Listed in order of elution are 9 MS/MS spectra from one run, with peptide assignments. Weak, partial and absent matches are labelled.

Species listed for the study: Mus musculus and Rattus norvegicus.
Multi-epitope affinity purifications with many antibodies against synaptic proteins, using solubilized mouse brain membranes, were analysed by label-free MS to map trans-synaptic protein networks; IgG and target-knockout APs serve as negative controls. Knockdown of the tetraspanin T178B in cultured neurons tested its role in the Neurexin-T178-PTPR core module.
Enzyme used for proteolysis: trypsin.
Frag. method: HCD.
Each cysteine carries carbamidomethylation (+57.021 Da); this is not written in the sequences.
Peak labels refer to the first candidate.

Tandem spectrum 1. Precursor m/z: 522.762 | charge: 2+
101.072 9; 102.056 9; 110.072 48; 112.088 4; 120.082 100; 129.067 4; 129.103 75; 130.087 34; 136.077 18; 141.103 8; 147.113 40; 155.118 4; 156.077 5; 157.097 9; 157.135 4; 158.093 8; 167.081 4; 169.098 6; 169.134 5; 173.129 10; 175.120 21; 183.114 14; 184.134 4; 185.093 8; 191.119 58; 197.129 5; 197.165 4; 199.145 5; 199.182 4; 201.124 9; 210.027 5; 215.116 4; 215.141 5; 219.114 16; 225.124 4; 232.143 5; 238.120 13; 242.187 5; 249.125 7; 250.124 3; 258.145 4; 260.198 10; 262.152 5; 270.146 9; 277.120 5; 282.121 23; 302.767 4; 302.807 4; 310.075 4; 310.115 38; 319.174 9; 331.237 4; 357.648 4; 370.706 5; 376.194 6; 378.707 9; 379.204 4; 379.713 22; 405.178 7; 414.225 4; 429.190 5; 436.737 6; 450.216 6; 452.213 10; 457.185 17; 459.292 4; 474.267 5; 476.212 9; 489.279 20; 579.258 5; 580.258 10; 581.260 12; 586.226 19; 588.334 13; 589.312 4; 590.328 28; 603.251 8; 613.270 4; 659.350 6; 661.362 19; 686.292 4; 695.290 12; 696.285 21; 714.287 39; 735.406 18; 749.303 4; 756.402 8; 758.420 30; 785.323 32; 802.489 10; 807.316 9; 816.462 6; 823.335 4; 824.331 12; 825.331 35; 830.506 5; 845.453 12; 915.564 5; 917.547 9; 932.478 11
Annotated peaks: immonium F 120.08, y1-H2O 129.10, immonium H 110.07, y1 147.11, b6 714.29, b3 310.12, y1-NH3 130.09, b7 785.32, a3 282.12, b5 586.23, y6 735.41, b4 457.19, y5 588.33, y2 260.20, internal-FEQA 476.21, immonium Q 101.07, immonium E 102.06, internal-FEQ 405.18, y7^2 436.74, a4 429.19, y2-H2O 242.19, y3 331.24, a6 686.29, y4 459.29, b6^2 357.65
Proposed sequence: (fo)-SGHFEQAIK, probability 85%; else something else, probability 15%
Modified residues: formylation on the N-terminus
Monoisotopic mass: 1043.5036 Da
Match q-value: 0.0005
Measured neutral mass: 1043.509 Da

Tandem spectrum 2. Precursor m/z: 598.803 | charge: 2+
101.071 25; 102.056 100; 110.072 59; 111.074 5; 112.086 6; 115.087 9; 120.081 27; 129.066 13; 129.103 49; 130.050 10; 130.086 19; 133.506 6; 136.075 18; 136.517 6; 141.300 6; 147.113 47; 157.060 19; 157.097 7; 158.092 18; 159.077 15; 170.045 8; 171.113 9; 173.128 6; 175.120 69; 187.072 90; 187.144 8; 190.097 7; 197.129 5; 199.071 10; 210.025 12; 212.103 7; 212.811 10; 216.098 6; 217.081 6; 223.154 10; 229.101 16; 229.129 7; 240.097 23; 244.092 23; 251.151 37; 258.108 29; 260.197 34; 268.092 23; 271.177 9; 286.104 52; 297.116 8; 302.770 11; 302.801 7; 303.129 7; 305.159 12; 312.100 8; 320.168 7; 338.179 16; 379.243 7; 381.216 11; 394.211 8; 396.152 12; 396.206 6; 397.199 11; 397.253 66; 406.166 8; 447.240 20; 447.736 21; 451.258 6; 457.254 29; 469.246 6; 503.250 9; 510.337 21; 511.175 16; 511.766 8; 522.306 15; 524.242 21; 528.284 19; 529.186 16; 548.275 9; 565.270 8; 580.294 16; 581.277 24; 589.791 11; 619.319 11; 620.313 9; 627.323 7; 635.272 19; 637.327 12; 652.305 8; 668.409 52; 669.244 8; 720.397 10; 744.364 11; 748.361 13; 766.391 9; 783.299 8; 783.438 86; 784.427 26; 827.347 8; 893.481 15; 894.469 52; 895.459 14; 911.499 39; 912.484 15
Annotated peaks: immonium E 102.06, y7 783.44, y3 397.25, immonium H 110.07, y8-NH3 894.47, b3 286.10, y6 668.41, y1-H2O 129.10, y1 147.11, y8 911.50, y2 260.20, a3 258.11, immonium Q 101.07, b3-H2O 268.09, y8-NH3^2 447.74, y4 510.34, y8-H2O^2 447.24, y1-NH3 130.09, b2 157.06, b5 529.19, b5-H2O 511.18, y8-H2O 893.48, a2 129.07, b4-H2O 396.15, precursor-H2O^2 589.79, y9-H2O^2 511.77, b7-H2O 669.24, y3-H2O 379.24, immonium H+i 111.07
Proposed sequence: (fo)-AGEQDASIHLK, probability 75%; else something else, probability 25%
Measured neutral mass: 1195.591 Da

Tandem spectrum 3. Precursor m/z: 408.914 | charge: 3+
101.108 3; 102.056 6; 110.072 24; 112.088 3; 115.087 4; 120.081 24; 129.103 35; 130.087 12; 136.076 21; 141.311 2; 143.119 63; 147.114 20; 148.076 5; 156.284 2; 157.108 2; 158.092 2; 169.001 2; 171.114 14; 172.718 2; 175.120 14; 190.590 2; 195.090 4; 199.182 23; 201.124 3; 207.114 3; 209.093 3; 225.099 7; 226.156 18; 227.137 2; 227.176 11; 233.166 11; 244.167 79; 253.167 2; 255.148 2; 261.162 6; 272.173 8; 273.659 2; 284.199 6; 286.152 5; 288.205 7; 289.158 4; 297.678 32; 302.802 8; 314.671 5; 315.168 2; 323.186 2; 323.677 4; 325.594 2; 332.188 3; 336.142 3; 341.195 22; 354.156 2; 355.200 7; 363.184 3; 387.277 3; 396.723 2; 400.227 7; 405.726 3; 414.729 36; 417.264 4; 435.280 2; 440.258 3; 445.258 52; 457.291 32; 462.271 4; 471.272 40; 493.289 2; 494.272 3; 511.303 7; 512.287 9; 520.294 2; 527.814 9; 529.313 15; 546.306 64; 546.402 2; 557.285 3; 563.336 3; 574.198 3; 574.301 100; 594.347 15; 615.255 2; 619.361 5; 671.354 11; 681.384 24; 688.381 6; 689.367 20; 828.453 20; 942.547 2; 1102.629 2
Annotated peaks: a2 143.12, y8^2 471.27, y7^2 414.73, y5^2 297.68, y4 457.29, immonium H 110.07, y6 681.38, immonium F 120.08, y6^2 341.20, y7 828.45, y5 594.35, b2 171.11, y1 175.12, y9^2 527.81, y2 272.17, b3 284.20, y8-H2O^2 462.27, y7-H2O^2 405.73, immonium R-NH3 112.09, immonium K 101.11, y6-H2O^2 332.19, y1-H2O 157.11, internal-HGK 323.19, y2-NH3 255.15, y1-NH3 158.09
Proposed sequence: GLILFSHGKPR, probability 99%
Modified residues: none
Monoisotopic mass: 1223.7139 Da
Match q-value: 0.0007
Measured neutral mass: 1223.720 Da

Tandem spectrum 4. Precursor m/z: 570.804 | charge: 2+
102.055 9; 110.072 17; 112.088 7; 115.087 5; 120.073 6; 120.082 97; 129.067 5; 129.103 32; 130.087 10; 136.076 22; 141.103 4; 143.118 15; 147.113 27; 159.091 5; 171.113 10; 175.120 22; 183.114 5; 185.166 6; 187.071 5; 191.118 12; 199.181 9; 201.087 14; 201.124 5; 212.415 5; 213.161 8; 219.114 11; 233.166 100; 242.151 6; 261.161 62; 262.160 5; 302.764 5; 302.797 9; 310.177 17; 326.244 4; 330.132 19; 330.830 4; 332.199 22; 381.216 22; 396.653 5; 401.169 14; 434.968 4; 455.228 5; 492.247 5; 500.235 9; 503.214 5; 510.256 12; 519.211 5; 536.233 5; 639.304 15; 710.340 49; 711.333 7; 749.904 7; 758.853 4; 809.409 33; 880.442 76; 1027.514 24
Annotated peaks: a2 233.17, immonium F 120.08, b8 880.44, b2 261.16, y7 809.41, y1-H2O 129.10, y1 147.11, y9 1027.51, b3 332.20, immonium H 110.07, internal-FA-CO 191.12, internal-FA 219.11, y1-NH3 130.09, immonium R-NH3 112.09
Proposed sequence: IFARE(-h2o)HGSNK, probability 30%; else IFAREHGS(-h2o)NK, probability 25%; else IFAYGQIGSGK, probability 15%; else something else, probability 30%
Measured neutral mass: 1139.593 Da

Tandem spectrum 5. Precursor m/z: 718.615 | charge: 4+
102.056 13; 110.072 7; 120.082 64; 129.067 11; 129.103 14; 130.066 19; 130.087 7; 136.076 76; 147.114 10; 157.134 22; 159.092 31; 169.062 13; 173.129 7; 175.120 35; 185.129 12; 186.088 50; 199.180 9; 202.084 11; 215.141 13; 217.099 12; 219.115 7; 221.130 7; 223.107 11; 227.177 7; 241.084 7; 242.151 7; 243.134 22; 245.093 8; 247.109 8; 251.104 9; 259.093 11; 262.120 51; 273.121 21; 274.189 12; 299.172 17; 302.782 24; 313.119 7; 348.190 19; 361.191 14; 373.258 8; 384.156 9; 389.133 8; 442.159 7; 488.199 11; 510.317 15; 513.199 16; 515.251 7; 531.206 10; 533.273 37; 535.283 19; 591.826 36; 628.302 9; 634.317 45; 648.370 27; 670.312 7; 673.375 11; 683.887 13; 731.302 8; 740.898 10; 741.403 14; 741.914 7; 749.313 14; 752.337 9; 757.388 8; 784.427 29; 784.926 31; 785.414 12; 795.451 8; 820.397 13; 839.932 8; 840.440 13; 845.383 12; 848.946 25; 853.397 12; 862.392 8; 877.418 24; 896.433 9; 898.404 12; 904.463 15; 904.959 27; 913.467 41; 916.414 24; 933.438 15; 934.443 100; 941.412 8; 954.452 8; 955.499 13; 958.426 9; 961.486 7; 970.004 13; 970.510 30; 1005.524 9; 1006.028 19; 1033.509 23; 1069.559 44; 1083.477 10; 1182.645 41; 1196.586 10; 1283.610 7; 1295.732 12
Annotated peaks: immonium Y 136.08, immonium F 120.08, b2 262.12, internal-NA 186.09, y9 1069.56, y16^2 913.47, y10 1182.65, y10^2 591.83, y1 175.12, y14^2+i 784.93, y14^2 784.43, y16-NH3^2 904.96, y11^2 648.37, y15^2 848.95, b9-NH3 916.41, internal-IE 243.13, internal-IA-CO 157.13, internal-SNA 273.12, y9^2 535.28, y18^2+i 1006.03, internal-NAI 299.17, y16-H2O^2 904.46, y4 510.32, b9 933.44, b7 749.31, b3 361.19, y12^2 683.89, immonium E 102.06, y15-NH3^2 840.44, internal-IE-CO 215.14, y17^2 970.00, y2 274.19, y11 1295.73, internal-IA 185.13, internal-SN 202.08, y5 673.38, internal-EE 259.09, internal-II-CO 199.18, y18^2 1005.52, b2-NH3 245.09, internal-GTDD 389.13, b8 862.39, y3 373.26, b7-H2O 731.30, immonium H 110.07, internal-II 227.18, internal-EE-H2O 241.08
Proposed sequence: FNVGTDDIAIEESNAIIND(-h2o)GKYHVVR, probability 85%; else something else, probability 15%
Modified residues: dehydration on D19
Monoisotopic mass: 2870.4199 Da
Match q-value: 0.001
Measured neutral mass: 2870.431 Da

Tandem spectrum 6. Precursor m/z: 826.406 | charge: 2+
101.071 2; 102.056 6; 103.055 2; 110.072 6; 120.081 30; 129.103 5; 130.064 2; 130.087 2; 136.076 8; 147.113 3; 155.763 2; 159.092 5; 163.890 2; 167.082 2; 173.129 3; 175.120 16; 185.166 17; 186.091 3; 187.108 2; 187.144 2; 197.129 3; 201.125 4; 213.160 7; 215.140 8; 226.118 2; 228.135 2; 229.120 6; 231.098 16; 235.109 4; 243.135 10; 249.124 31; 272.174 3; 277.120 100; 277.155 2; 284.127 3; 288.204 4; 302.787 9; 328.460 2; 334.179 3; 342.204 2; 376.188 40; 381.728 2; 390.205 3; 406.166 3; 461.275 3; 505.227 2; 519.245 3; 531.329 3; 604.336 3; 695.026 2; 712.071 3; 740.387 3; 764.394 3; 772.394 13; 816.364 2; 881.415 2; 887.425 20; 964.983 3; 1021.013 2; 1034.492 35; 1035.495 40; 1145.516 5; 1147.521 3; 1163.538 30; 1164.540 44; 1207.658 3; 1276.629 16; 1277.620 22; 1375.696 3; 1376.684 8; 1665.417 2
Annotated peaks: b2 277.12, y11+i 1164.54, b3 376.19, y10+i 1035.50, y10 1034.49, a2 249.12, immonium F 120.08, y11 1163.54, y9 887.43, internal-VI-CO 185.17, y12 1276.63, y1 175.12, y8 772.39, internal-IE 243.14, internal-IE-CO 215.14, internal-VI 213.16, immonium E 102.06, internal-EV 229.12, y11-H2O 1145.52, internal-EV-CO 201.13, y2 288.20, y13 1375.70, y5 531.33, internal-IEF 390.21, internal-SV 187.11, internal-EVI 342.20
Proposed sequence: FEVIEFDD(-h2o)GSGSVLR, probability 55%; else FEVIEFDDGS(-h2o)GSVLR, probability 30%; else something else, probability 15%
Measured neutral mass: 1650.797 Da

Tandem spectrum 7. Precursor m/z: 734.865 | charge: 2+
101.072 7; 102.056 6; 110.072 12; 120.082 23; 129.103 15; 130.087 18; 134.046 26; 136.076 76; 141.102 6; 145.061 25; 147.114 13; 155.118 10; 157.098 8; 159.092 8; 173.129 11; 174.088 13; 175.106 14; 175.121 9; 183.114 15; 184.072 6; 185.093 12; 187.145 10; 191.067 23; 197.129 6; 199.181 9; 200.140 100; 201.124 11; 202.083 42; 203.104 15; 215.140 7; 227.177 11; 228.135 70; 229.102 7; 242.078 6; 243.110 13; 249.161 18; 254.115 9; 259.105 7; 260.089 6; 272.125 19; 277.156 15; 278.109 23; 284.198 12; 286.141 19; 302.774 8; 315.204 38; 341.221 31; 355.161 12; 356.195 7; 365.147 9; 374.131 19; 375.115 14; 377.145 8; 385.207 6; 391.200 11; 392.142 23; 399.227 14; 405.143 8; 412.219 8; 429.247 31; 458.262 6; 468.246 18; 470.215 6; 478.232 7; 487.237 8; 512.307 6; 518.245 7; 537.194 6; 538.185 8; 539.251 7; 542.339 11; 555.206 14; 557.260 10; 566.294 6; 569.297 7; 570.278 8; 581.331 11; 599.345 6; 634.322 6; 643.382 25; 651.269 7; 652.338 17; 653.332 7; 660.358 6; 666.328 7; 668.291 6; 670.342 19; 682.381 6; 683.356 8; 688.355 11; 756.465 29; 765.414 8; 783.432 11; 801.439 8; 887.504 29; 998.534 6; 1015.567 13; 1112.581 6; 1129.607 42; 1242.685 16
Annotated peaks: immonium Y 136.08, y1 134.05, y4 392.14, y2 191.07, y4-H2O 374.13, internal-LDG 286.14, b7-H2O 670.34, b3-H2O 272.13, b2 203.10, a2 175.11, y4-NH3 375.12, internal-LDGL 399.23, y5 555.21, internal-GLI 284.20, b2-H2O 185.09, b7 688.36, b8-H2O 783.43, internal-LYN 391.20, b6-H2O 557.26, internal-YNS 365.15, y5-NH3 538.19, b8 801.44, internal-NSG 259.11, y6-NH3 651.27, b5 518.25, internal-LYNS 478.23, y5-H2O 537.19, y6 668.29, y3-H2O 260.09, a7 660.36, b4-H2O 385.21
Proposed sequence: TTSLDGLILYNSGD, probability 99%
Modified residues: none
Monoisotopic mass: 1467.7093 Da
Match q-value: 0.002
Measured neutral mass: 1467.715 Da

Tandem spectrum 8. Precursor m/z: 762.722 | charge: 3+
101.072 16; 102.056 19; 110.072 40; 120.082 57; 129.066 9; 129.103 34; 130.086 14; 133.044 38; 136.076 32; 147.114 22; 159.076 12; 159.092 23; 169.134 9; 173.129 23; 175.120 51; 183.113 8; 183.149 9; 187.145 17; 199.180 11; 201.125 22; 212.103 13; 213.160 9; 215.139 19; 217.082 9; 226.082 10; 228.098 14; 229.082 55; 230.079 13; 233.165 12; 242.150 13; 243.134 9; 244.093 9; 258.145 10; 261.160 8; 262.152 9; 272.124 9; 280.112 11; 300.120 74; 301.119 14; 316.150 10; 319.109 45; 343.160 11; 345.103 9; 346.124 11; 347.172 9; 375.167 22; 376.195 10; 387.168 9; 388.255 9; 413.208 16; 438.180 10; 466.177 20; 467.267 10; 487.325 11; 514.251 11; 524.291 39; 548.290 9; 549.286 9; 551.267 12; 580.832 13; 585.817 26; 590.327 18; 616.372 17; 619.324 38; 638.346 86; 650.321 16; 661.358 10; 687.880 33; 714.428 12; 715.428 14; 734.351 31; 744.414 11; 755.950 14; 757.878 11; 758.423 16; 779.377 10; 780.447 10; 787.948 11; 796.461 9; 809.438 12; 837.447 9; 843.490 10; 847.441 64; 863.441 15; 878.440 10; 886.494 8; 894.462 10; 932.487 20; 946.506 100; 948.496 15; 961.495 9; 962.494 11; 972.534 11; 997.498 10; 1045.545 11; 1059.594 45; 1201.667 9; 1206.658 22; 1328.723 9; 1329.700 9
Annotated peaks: b3 300.12, b2 229.08, y1-H2O 129.10, y1 147.11, immonium E 102.06, y5 616.37, b4 413.21, immonium Q 101.07, y1-NH3 130.09, y6 715.43, y8 972.53, y4 487.33, b5 514.25, y7 843.49, y16-NH3^2 878.44, y2-NH3 258.15, y12 1328.72, y3 388.26, a3 272.12
Proposed sequence: (fo)-EAALTSEEVGADLEQVEVLQK, probability 90%
Modified residues: formylation on the N-terminus
Monoisotopic mass: 2285.1275 Da
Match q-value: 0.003
Measured neutral mass: 2285.144 Da

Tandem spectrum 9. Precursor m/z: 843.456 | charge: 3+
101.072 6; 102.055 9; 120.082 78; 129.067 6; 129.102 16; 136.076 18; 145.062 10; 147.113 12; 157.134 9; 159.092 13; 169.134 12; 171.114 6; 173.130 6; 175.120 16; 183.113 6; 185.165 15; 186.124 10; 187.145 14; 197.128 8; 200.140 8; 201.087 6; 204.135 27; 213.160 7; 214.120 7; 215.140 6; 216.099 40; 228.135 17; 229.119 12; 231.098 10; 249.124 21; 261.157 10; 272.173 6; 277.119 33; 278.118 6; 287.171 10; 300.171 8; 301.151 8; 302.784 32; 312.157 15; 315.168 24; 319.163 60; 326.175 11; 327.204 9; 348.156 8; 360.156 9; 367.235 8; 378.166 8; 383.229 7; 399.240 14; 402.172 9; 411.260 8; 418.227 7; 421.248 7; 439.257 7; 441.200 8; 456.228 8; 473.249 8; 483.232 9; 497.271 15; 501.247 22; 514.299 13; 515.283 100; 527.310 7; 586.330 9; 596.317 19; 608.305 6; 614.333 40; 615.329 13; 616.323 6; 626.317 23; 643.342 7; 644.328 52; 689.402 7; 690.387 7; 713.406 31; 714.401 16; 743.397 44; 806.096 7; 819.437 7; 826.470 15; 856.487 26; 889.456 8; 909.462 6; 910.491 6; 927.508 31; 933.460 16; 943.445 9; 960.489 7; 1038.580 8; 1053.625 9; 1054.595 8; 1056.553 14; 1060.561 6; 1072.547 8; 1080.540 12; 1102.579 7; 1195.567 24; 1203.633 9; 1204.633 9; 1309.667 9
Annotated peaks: y5 515.28, immonium F 120.08, y3 319.16, y6 644.33, y7 743.40, b3 216.10, b6 614.33, internal-FE 277.12, b7 713.41, y2 204.14, y8 856.49, b4 315.17, y6-H2O 626.32, b5 501.25, internal-FE-CO 249.12, b6-H2O 596.32, internal-IN 228.14, y1-H2O 129.10, internal-LV-CO 185.17, internal-PVN(deam) 312.16, y10 1056.55, internal-VWL 399.24, immonium W 159.09, y1 147.11, internal-VE 229.12, internal-PV-CO 169.13, internal-VEP 326.18, b2 145.06, a4 287.17, y2-H2O 186.12, b5-H2O 483.23, immonium E 102.06, y11+i 1204.63, internal-VIN 327.20, y11 1203.63, a5 473.25, y3-H2O 301.15, internal-AFE 348.16, internal-IN-CO 200.14, internal-PV 197.13, internal-EPVN(deam) 441.20, internal-WL 300.17, internal-LV 213.16, y4 418.23, internal-LVEP 439.26, internal-AV 171.11, internal-GA-CO 101.07, internal-GA 129.07, y9-NH3 910.49, internal-EA 201.09
Proposed sequence: SGAVWLVINLGSGAFEALVEPVN(deam)GK, probability 99%
Modified residues: deamidation on N23
Monoisotopic mass: 2527.3322 Da
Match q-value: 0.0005
Measured neutral mass: 2527.346 Da